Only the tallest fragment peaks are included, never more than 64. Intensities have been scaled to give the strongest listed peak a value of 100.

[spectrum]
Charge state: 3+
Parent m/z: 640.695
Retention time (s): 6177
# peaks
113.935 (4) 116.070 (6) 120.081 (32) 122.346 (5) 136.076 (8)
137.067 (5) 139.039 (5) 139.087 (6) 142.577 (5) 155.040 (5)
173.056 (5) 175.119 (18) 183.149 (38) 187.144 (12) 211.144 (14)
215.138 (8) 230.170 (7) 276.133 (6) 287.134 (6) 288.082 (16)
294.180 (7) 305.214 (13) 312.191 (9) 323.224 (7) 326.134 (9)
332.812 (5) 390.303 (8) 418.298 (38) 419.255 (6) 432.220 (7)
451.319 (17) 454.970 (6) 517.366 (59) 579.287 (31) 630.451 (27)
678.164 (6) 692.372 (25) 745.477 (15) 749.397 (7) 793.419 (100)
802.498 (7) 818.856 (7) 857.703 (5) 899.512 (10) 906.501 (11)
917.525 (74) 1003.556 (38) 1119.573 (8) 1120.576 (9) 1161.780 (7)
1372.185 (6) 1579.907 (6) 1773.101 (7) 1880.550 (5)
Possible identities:
- [TMTpro]-LVIN[Deamidated]GN[Deamidated]PITIFQER - 99%
PTMs: a TMTpro tag on the N-terminus, deamidation on N4 and deamidation on N6
Calculated mass: 1919.0689 Da
Matched intensity: 78%
Cleavages seen: 12 of 13
Observed mass: 1919.063 Da
Peak annotations: {"175.12": "y1", "432.22": "y3", "579.29": "y4", "692.37": "y5", "793.42": "y6", "906.50": "y7", "1003.56": "y8", "418.30": "b1", "517.37": "b2", "630.45": "b3", "745.48": "b4", "802.50": "b5", "917.53": "b6", "287.13": "y2-NH3", "899.51": "b6-H2O", "390.30": "a1", "173.06": "internal N[Deamidated]G", "183.15": "internal PI-CO", "187.14": "internal IT-CO", "211.14": "internal PI", "215.14": "internal IT", "276.13": "internal FQ", "288.08": "internal N[Deamidated]GN[Deamidated]", "294.18": "internal PIT-H2O", "312.19": "internal PIT", "120.08": "immonium F", "305.21": "whole tag"}

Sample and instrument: Biological source: Homo sapiens. The protease here was trypsin. Tandem mass spectra were obtained on Orbitrap Exploris 480 by means of HCD fragmentation.